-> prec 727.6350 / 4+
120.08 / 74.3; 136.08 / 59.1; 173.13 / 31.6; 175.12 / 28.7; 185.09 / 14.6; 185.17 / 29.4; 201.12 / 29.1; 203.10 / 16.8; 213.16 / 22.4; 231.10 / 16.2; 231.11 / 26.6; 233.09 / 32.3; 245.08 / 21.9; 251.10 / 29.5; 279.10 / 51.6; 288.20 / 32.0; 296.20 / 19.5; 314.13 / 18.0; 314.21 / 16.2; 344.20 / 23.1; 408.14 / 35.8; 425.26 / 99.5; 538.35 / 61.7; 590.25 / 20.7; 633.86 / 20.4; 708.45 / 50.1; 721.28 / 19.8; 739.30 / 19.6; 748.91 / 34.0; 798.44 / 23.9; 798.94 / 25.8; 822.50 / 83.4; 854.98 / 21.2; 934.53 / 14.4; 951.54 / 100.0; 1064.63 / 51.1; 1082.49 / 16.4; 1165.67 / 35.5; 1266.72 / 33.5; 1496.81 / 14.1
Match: YDEMSILFTVLVTETTLENGLIHLR
Estimated probability: 99%
Formula: C131H211N31O41S; Precursor mass error: +0.3 ppm; Bonds covered: 16 of 24; Protein match: DNA polymerase subunit gamma-2 (POLG2, Q9UHN1); Precursor neutral mass: 2906.511 Da; Order not fixed by the main ion series: Y1-D2, M4-I6, L7-V10, T13-E14, G20-L21
Assigned peaks: 951.54 y8 | 425.26 y3 | 822.50 y7 | 120.08 imm(F) | 538.35 y4 | 136.08 imm(Y) | 279.10 b2 | 1064.63 y9 | 708.45 y6 | 408.14 b3 | 1165.67 y10 | 748.91 y13++ | 1266.72 y11 | 288.20 y2 | 173.13 int SI-CO | 251.10 a2 | 185.17 int VL-CO | 201.12 int SI | 175.12 y1 | 798.94 y14++ 13C | 798.44 y14++ | 213.16 int VL | 245.08 int DE | 854.98 y15++ | 633.86 y11++ | 721.28 b6-H2O | 739.30 b6 | 296.20 int SIL-H2O | 203.10 int TT | 1082.49 b9-H2O | 231.10 int TE | 314.21 int SIL | 185.09 int TT-H2O | 1496.81 y13

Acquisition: The sample was taken from Homo sapiens. Protein cleavage by trypsin. MS/MS fragmentation: HCD.